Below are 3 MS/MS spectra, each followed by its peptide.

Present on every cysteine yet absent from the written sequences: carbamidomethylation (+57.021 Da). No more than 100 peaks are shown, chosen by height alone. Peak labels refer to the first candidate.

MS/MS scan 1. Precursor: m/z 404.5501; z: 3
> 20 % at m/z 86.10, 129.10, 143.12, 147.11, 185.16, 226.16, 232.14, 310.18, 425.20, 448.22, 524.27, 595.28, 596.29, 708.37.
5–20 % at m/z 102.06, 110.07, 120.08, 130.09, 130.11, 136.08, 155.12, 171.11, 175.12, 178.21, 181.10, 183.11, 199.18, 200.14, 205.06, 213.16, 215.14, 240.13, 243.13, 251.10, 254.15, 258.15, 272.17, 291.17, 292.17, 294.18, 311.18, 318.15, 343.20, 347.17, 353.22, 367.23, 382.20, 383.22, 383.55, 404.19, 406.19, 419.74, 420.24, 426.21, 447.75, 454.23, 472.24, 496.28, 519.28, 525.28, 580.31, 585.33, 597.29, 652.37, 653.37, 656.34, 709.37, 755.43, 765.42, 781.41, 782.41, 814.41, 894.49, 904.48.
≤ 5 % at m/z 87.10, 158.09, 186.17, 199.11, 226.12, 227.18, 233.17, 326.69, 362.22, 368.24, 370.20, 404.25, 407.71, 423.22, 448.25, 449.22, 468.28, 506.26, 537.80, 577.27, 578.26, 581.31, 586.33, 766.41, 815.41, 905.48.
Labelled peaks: y1 +K 147.11, y2 +Y 310.18, y3 +D 425.20, y4 +V 524.27, y5 +K 652.37, y5^2+ 326.69, y6 +E 781.41, y7 +L 894.49, y7^2+ 447.75, b2 +M(ox)G 205.06, b3 +L 318.15, y1-H2O 129.10, y1-NH3 130.09, y2-H2O 292.17, y4-H2O 506.26, y6-H2O^2+ 382.20, b3-CH4SO 254.15, b4-CH4SO 367.23, b5-CH4SO 496.28, p-CH4SO^3+ 383.22, internal KVD 343.20, internal EKVD 472.24, immonium L/I 86.10, immonium E 102.06, immonium Y 136.08, immonium L/I iso1 87.10, y1-H2O iso1 130.11, y2 iso1 311.18, b4-CH4SO iso1 368.24, p-CH4SO^3+ iso1 383.55, y3 iso1 426.21, y7^2+ iso1 448.25, y4 iso1 525.28, y5 iso1 653.37, y6 iso1 782.41
Proposed peptides:
- M(ox)GLLEKVDYK 0.99
Neutral mass: 1210.628 Da
Stretches of unproven order: M1-G2

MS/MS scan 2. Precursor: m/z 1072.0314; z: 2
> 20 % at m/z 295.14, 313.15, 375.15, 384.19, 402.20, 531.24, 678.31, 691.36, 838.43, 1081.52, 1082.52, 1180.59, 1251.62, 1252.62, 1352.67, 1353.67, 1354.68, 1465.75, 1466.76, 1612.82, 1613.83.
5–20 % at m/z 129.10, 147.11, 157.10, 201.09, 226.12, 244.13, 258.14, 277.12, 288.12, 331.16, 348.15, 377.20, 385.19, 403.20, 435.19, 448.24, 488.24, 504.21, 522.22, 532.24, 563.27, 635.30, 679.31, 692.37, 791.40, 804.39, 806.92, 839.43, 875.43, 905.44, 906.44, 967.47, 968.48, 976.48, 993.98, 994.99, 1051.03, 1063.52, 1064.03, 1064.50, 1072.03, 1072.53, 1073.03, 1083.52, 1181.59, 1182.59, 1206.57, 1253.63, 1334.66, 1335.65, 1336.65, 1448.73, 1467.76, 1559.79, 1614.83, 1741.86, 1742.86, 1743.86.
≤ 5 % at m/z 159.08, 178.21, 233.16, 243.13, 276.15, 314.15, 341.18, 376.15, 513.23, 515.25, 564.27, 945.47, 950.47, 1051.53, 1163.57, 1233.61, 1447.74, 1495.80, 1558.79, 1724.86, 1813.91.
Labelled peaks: y1 +K 147.11, y2 +E 276.15, y3 +T 377.20, y4 +A 448.24, y5 +D 563.27, y6 +K 691.36, y7 +F 838.43, y8 +E 967.47, y9 +N 1081.52, y10 +V 1180.59, y11 +A 1251.62, y12 +T 1352.67, y13 +I 1465.75, y14 +F 1612.82, y14^2+ 806.92, y15 +E 1741.86, y17^2+ +SA 950.47, y18^2+ +S 993.98, b2 +(ac)-LS 243.13, y1-H2O 129.10, y2-H2O 258.14, y9-NH3 1064.50, y11-H2O 1233.61, y12-H2O 1334.66, y12-NH3 1335.65, y13-H2O 1447.74, y13-NH3 1448.73, internal SA 159.08, internal AE 201.09, internal KD 244.13, internal EF 277.12, internal SAE 288.12, internal AEF 348.15, internal SSAE 375.15, internal SAEF 435.19, internal SSAE iso1 376.15, y5 iso1 564.27, y6 iso1 692.37, y7 iso1 839.43, y8 iso1 968.48, y9 iso1 1082.52, y9 iso2 1083.52, y10 iso1 1181.59, y10 iso2 1182.59, y11 iso1 1252.62, y11 iso2 1253.63, y12-NH3 iso1 1336.65, y12 iso1 1353.67, y12 iso2 1354.68, y13 iso1 1466.76, y13 iso2 1467.76, y14 iso1 1613.83, y14 iso2 1614.83, y15 iso1 1742.86, y15 iso2 1743.86
Proposed peptides:
- (ac)-LSSAEFITAVNEFKDATEK isolated at M+1 0.99
Neutral mass: 2142.048 Da (M+1 peak)
Stretches of unproven order: S3-A4

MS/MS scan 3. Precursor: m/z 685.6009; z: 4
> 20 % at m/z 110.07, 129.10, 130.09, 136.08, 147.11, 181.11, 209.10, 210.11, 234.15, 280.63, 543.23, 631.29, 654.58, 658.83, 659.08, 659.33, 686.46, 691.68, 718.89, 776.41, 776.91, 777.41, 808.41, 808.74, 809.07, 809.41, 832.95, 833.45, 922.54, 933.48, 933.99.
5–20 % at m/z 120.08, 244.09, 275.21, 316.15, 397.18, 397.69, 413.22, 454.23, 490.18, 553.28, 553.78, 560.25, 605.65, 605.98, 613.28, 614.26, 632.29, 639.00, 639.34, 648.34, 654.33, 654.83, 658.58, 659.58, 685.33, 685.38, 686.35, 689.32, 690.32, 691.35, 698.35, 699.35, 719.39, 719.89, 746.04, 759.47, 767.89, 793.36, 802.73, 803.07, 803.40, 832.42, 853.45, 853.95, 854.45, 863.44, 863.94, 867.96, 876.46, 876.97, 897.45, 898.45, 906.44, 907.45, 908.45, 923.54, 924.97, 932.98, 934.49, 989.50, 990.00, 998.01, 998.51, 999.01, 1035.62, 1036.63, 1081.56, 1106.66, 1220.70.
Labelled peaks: y1 +K 147.11, y2 +K 275.21, y6 759.47, y7 +Y 922.54, y8 +L 1035.62, y9 +A 1106.66, y10 +N 1220.70, y12^2+ +SE 718.89, y13^2+ +D 776.41, y14^2+ +L 832.95, y15^2+ +S 876.46, y16^2+ +N 933.48, y17^2+ +E 998.01, b4 413.22, b5 +M(ox) 560.25, b6 +A 631.29, y1-H2O 129.10, y1-NH3 130.09, y13-NH3^2+ 767.89, y15-NH3^2+ 867.96, y16-NH3^2+ 924.97, y17-NH3^2+ 989.50, y19-NH3^2+ 1081.56, b5-NH3 543.23, b6-H2O 613.28, b6-NH3 614.26, b8-CH4SO 809.41, internal SLD 316.15, immonium Y 136.08, b6 iso1 632.29, y12^2+ iso1 719.39, y12^2+ iso2 719.89, y13^2+ iso1 776.91, y13^2+ iso2 777.41, y14^2+ iso1 833.45, y15^2+ iso1 876.97, y7 iso1 923.54, y16^2+ iso1 933.99, y16^2+ iso2 934.49, y17-NH3^2+ iso1 990.00, y17^2+ iso1 998.51, y17^2+ iso2 999.01, y8 iso1 1036.63
Proposed peptides:
- QAVNM(ox)ALENSLDSENALYKENIKK isolated at M+1 0.99
Neutral mass: 2738.374 Da (M+1 peak)
Stretches of unproven order: Q1-N4, S13-E14, K19-I22

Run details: Species: Borreliella burgdorferi.